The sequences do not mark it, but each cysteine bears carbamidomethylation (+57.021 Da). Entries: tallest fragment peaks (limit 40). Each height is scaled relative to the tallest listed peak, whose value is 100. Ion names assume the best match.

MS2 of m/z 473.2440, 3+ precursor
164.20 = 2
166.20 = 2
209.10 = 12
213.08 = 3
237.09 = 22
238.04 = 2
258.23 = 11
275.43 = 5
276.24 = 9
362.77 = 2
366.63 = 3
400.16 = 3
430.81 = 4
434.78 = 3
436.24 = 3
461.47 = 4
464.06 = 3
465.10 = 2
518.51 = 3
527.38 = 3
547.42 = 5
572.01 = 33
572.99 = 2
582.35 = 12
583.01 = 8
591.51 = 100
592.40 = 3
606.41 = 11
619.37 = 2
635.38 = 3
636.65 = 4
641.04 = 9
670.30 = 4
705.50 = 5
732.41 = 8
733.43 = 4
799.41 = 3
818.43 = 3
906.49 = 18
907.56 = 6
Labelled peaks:
a2 209.10
b2 237.09
y2-H2O 258.23
y2 276.24
y6++ 400.16
b8++ 436.24
y4 547.42
b10++ 572.01
y10-H2O++ 582.35
y10++ 591.51
b6 619.37
y11++ 641.04
y6 799.41
Sequence: HVPTALHDRDEK - 99%
Formula: C60H96N20O20 | Mass error: -0.6 ppm | Backbone bonds with an ion: 5 of 11 | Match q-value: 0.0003 | Neutral mass: 1416.710 Da | Residues the ladder does not order: P3-L6, H7-D8, R9-D10, E11-K12

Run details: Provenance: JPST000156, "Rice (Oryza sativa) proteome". The sample under study is from Oryza sativa. Shotgun proteogenomics of undifferentiated cultured rice cells to build a proteome database that maps peptides to the rice genome and finds novel gene features. Tryptic digests were analysed unfractionated or after strong cation exchange or isoelectric focusing fractionation. The sample: material: undifferentiated cultured cells; extract: tryptic digest. Protease used: trypsin. Which instrument? LTQ Orbitrap. Fragment m/z values are accurate only to about 0.5.